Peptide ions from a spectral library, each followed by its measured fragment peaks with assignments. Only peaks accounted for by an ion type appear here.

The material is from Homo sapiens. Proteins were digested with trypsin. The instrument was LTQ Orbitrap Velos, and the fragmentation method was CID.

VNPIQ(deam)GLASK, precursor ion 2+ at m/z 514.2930
• 197.091	3 b2-NH3
• 214.118	15 b2
• 407.737	82 y8 2+
• 424.256	2 b4
• 464.759	4 y9 2+
• 475.290	4 y5
• 536.271	1 b5-NH3
• 553.295	2 b5
• 604.332	8 y6
• 717.414	2 y7
• 777.419	1 b8-NH3
• 814.466	100 y8
Estimated confidence: confident